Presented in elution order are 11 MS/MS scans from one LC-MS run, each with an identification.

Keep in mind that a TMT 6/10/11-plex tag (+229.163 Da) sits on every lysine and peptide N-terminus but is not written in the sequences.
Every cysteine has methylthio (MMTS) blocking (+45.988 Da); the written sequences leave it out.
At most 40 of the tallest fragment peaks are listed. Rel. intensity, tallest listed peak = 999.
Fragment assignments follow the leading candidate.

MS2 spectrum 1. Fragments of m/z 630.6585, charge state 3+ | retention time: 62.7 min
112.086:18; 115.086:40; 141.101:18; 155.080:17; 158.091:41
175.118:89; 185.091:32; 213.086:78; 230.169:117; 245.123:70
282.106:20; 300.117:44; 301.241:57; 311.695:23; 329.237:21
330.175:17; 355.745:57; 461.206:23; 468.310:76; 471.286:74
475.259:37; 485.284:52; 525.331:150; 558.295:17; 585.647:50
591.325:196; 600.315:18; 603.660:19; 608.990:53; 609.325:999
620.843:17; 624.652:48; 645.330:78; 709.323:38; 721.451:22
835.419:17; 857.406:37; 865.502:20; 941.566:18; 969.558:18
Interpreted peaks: 175.118 y1, 475.259 y4, 709.323 y6, 461.206 y8++, 329.237 b1, 969.558 b8, 485.284 b8++, 591.325 b10++, 158.091 y1-NH3, 245.123 y2-NH3, 558.295 y5-CH4SO, 645.330 y6-CH4SO, 857.406 y8-CH4SO, 468.310 b2-NH3, 525.331 b3-NH3, 311.695 b4-NH3++, 721.451 b5-NH3, 865.502 b7-NH3, 301.241 a1, 941.566 a8, 609.325 parent-CH4SO+++, 624.652 parent-H2O+++, 282.106 int(SPD-H2O), 300.117 int(SPD), 112.086 immonium R-NH3, 230.169 tag ion
Peptide: VRGPVSGSPDSM[+15.9949]NVSR, probability 90%
Chemical formula: C74[13C]4H133N24[15N]O27S; Error: -4.8 ppm; Matched intensity: 82%; Cleavages seen: 5 of 15

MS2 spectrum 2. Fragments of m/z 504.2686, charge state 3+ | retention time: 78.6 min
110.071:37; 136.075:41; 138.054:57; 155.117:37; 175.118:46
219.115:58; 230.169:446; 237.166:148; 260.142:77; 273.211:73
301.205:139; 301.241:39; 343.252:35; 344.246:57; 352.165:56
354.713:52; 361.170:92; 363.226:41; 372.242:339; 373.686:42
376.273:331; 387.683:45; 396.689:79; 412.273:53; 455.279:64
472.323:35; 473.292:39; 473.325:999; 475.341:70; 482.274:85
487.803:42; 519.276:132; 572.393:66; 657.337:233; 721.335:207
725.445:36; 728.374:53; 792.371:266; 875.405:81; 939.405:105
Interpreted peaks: 376.273 y1, 473.325 y2, 237.166 y2++, 572.393 y3, 301.205 b1, 372.242 b2, 519.276 b3, 721.335 b5, 792.371 b6, 939.405 b7, 455.279 b3-CH4SO, 657.337 b5-CH4SO, 728.374 b6-CH4SO, 875.405 b7-CH4SO, 273.211 a1, 344.246 a2, 230.169 tag ion
Peptide: AAM[+15.9949]SDAM[+15.9949]VPK, probability 99%
Chemical formula: C58[13C]8H113N13[15N]2O20S2; Error: -6.4 ppm; Matched intensity: 76%; Cleavages seen: 8 of 9; Protein match: Ankycorbin (Rai14, Q5U312)

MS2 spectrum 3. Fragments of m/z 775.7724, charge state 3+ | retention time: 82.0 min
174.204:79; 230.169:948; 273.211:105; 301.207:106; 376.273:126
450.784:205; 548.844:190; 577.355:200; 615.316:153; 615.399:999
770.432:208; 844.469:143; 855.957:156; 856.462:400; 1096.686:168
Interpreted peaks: 376.273 y1, 615.399 y4, 844.469 y7, 615.316 y12++, 301.207 b1, 450.784 b4++, 1096.686 b6, 548.844 b6++, 577.355 b7++, 855.957 b14++, 273.211 a1, 230.169 tag ion
Peptide: AKQNPVGPGSSGGDPAAK, probability 90%
Chemical formula: C92[13C]12H172N25[15N]3O31; Error: -4.4 ppm; Matched intensity: 84%; Cleavages seen: 7 of 17; Protein match: PRKC apoptosis WT1 regulator protein (Pawr, Q62627)

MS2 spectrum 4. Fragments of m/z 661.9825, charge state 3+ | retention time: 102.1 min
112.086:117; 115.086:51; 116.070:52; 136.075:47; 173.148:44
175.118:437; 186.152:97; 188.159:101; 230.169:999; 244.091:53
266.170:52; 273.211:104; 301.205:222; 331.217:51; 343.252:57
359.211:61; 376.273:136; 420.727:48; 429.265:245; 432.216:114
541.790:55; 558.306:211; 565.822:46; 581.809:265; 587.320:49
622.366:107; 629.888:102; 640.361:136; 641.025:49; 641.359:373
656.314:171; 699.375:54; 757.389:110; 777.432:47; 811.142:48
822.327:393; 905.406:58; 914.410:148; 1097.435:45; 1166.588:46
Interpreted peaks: 175.118 y1, 331.217 y2, 266.170 y4++, 581.809 y10++, 301.205 b1, 429.265 b2, 558.306 b3, 822.327 b5, 1097.435 b8, 905.406 b14++, 757.389 y6-NH3, 273.211 a1, 656.314 parent-NH3+++, 244.091 int(NE), 112.086 immonium R-NH3, 230.169 tag ion
Peptide: AQECDSSTLNESIRR, probability 99%
Chemical formula: C75[13C]4H135N24[15N]O30S2; Error: -4.8 ppm; Matched intensity: 63%; Cleavages seen: 8 of 14; Protein match: Protein YIPF6 (Yipf6, Q4QQU5)

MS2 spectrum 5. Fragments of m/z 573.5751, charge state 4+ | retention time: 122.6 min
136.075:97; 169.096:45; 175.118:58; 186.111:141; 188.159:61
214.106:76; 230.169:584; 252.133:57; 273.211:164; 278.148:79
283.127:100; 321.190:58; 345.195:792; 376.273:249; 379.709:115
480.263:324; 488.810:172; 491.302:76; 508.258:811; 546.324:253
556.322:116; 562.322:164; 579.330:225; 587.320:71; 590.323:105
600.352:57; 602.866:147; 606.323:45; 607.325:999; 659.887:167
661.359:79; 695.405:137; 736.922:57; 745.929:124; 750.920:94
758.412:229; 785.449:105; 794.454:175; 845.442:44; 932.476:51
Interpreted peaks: 376.273 y1, 491.302 y2, 488.810 y4++, 546.324 y5++, 602.866 y6++, 659.887 y7++, 695.405 y8++, 745.929 y9++, 794.454 y10++, 562.322 y11+++, 345.195 b1, 508.258 b2, 607.325 b3, 736.922 y9-H2O++, 785.449 y10-H2O++, 480.263 a2, 579.330 a3, 136.075 immonium Y, 230.169 tag ion
Peptide: DYVPPTANLDQKDK, probability 99%
Chemical formula: C94[13C]12H170N21[15N]3O31; Error: -2.8 ppm; Matched intensity: 75%; Cleavages seen: 12 of 13

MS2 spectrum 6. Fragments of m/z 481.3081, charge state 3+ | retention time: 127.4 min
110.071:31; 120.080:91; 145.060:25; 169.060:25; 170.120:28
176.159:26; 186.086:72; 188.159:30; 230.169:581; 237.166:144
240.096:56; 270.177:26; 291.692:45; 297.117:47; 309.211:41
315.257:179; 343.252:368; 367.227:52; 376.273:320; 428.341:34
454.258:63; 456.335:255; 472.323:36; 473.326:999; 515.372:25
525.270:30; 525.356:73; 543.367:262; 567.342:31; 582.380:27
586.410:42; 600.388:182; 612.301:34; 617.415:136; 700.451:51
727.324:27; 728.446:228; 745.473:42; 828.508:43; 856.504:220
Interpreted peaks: 376.273 y1, 473.326 y2, 237.166 y2++, 586.410 y3, 367.227 y8+++, 343.252 b1, 456.335 b2, 543.367 b3, 600.388 b4, 728.446 b5, 856.504 b6, 525.356 b3-H2O, 582.380 b4-H2O, 315.257 a1, 428.341 a2, 515.372 a3, 700.451 a5, 828.508 a6, 145.060 int(SG), 186.086 int(GQ), 230.169 tag ion
Peptide: IISGQQLPK, probability 99%
Chemical formula: C60[13C]8H118N14[15N]2O17; Error: -3.1 ppm; Matched intensity: 83%; Cleavages seen: 8 of 8

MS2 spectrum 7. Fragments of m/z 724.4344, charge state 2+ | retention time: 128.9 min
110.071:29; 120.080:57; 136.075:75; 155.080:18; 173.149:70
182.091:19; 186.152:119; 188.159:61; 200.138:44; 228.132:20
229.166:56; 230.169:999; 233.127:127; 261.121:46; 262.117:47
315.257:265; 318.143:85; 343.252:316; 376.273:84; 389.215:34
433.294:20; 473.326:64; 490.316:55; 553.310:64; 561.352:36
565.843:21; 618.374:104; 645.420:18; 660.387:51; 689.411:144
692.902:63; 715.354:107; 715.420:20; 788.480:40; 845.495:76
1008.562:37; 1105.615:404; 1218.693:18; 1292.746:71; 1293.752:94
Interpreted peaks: 376.273 y1, 433.294 y2, 490.316 y3, 561.352 y4, 618.374 y5, 689.411 y6, 788.480 y7, 845.495 y8, 1008.562 y9, 1105.615 y10, 553.310 y10++, 343.252 b1, 660.387 b4, 315.257 a1, 228.132 int(GVA), 233.127 int(PY-CO), 261.121 int(PY), 318.143 int(PYG), 136.075 immonium Y, 230.169 tag ion
Peptide: LPYGVAGAGGK, probability 99%
Chemical formula: C61[13C]8H112N14[15N]2O17; Error: -4.0 ppm; Matched intensity: 75%; Cleavages seen: 10 of 10

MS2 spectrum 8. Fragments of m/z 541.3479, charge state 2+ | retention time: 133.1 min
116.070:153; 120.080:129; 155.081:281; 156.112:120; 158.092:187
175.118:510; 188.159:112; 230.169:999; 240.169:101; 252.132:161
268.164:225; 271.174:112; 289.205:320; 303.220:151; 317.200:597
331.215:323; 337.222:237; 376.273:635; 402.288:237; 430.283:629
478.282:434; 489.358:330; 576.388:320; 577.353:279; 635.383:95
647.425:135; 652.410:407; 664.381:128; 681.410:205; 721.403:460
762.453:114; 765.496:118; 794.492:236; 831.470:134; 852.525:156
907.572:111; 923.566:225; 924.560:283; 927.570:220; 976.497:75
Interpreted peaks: 175.118 y1, 652.410 y6, 765.496 y7, 317.200 b1, 430.283 b2, 681.410 b5, 794.492 b6, 907.572 b7, 158.092 y1-NH3, 271.174 y2-NH3, 635.383 y6-NH3, 289.205 a1, 402.288 a2, 252.132 int(PPG), 268.164 int(PGL), 230.169 tag ion
Peptide: SLPPGLLR, probability 98%
Chemical formula: C47[13C]4H89N12[15N]O12; Error: -4.2 ppm; Matched intensity: 48%; Cleavages seen: 5 of 7

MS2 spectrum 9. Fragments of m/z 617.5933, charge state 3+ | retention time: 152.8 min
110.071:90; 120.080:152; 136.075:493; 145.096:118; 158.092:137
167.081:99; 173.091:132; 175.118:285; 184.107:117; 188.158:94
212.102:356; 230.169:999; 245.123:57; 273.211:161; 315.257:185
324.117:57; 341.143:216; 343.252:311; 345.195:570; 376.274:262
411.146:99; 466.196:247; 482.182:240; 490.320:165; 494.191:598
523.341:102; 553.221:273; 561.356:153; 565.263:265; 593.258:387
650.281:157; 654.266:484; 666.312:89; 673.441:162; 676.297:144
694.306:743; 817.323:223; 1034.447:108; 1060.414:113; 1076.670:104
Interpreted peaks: 175.118 y1, 411.146 y3, 482.182 y4, 553.221 y5, 654.266 y6, 817.323 y7, 1060.414 y9, 345.195 b1, 494.191 b2, 593.258 b3, 694.306 b4, 1034.447 b7, 158.092 y1-NH3, 245.123 y2-NH3, 676.297 b4-H2O, 466.196 a2, 565.263 a3, 666.312 a4, 145.096 int(TA-CO), 173.091 int(TA), 184.107 int(PN-CO), 212.102 int(PN), 341.143 int(PNE), 136.075 immonium Y, 230.169 tag ion
Peptide: DCVTPNEYTAACSR, probability 99%
Chemical formula: C71[13C]4H120N19[15N]O26S4; Error: -4.8 ppm; Matched intensity: 77%; Cleavages seen: 11 of 13

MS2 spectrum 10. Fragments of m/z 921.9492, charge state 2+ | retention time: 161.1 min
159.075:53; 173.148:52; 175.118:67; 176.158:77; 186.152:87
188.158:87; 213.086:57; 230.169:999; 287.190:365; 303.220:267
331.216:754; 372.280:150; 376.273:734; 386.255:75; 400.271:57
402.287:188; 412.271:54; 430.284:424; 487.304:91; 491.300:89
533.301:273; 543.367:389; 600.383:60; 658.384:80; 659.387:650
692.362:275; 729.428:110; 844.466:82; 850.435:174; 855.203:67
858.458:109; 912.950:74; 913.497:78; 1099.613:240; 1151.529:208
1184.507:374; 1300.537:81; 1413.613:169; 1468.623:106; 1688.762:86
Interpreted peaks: 376.273 y1, 491.300 y2, 659.387 y4, 844.466 y6, 1151.529 y9, 1300.537 y10, 1413.613 y11, 331.216 b1, 430.284 b2, 543.367 b3, 692.362 b4, 850.435 b6, 1184.507 b9, 412.271 b2-H2O, 303.220 a1, 402.287 a2, 912.950 parent-H2O++, 159.075 int(GT), 230.169 tag ion
Peptide: TVLCGTCGQPADK, probability 99%
Chemical formula: C70[13C]8H133N17[15N]2O23S4; Error: -4.1 ppm; Matched intensity: 72%; Cleavages seen: 9 of 12

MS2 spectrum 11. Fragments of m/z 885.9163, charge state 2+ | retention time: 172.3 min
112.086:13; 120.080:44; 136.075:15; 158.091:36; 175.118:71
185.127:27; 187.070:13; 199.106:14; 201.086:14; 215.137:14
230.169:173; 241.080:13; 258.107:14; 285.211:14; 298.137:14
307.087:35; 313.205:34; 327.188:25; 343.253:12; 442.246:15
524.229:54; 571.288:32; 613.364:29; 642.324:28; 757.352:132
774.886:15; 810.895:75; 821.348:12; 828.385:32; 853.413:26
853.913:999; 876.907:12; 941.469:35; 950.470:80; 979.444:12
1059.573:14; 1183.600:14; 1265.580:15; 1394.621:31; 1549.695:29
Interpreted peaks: 175.118 y1, 524.229 y4, 950.470 y8, 1265.580 y11, 1394.621 y12, 821.348 b5, 158.091 y1-NH3, 307.087 y2-NH3, 442.246 b2-CH4SO, 571.288 b3-CH4SO, 642.324 b4-CH4SO, 757.352 b5-CH4SO, 828.385 b6-CH4SO, 941.469 b7-CH4SO, 1183.600 b9-CH4SO, 853.913 parent-CH4SO++, 876.907 parent-H2O++, 112.086 immonium R-NH3, 230.169 tag ion
Peptide: M[+15.9949]EEADALIESLCR, probability 90%
Chemical formula: C69[13C]4H124N17[15N]O26S3; Error: -1.1 ppm; Matched intensity: 80%; Cleavages seen: 5 of 12

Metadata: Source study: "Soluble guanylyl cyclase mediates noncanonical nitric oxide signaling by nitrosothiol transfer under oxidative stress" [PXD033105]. Species listed for the study: Mus musculus and Rattus norvegicus. The study asks how soluble guanylyl cyclase (GC1) alpha subunit transfers nitrosothiols to other proteins (transnitrosation) under oxidative stress, including to oxidized thioredoxin 1 and RhoA. Cysteine S-nitrosation targets were identified by TMT-labelled quantitative proteomics with biotin-switch enrichment of modified peptides. Protein digestion was performed with trypsin. Spectra were acquired on Q Exactive HF.